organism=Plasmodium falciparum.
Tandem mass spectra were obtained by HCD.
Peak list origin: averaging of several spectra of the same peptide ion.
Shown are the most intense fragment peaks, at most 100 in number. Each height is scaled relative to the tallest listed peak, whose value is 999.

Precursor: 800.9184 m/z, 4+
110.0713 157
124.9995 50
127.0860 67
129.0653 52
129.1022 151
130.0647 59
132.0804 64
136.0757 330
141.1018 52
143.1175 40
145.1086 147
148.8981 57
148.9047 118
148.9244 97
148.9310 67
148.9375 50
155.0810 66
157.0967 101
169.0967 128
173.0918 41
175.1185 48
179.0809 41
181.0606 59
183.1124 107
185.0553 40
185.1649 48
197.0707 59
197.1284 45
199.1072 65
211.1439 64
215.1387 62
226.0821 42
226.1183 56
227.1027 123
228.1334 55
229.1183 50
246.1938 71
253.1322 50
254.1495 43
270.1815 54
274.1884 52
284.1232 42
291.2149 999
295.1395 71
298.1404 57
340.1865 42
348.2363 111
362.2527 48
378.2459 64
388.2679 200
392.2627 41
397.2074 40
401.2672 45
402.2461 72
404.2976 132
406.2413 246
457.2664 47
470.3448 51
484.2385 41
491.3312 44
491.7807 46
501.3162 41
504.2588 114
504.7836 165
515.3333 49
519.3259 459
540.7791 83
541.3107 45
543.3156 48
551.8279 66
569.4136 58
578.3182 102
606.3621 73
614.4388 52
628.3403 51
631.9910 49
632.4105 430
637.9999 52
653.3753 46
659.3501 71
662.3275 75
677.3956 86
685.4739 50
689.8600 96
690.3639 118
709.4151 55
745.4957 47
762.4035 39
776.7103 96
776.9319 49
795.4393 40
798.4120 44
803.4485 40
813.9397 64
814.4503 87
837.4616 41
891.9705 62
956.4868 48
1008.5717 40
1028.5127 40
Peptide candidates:
1) [iTRAQ4plex]-YK[iTRAQ4plex]EALDFFIHTEEWDDQILLDK[iTRAQ4plex] [99%]
Chemical formula: C141[13C]9H222N31[15N]3O43
Monoisotopic mass: 3199.6443 Da
Bond coverage: 12 of 21
Protein match: Peptidyl-prolyl cis-trans isomerase FKBP35 (FKBP35, Q8I4V8)
Location: 167-188
Taxon: Plasmodium falciparum
Order not shown by the fragments: Y1-E3, A4-D6, F8-H10, T11-E12, W14-D16
Peak identities: 110.07 (immonium H), 136.08 (immonium Y), 145.11 (cleaved tag), 274.19 (y1-NH3+), 291.21 (y1+), 406.24 (y2+), 501.32 (y3-H2O+), 504.78 (b6++), 519.33 (y3+), 578.32 (b7++), 632.41 (y4+), 638.00 (b13+++), 709.42 (b3+), 745.50 (y5+), 776.71 (b16+++), 776.93 (b10++), 891.97 (b12++), 956.49 (b13++), 1008.57 (b6+)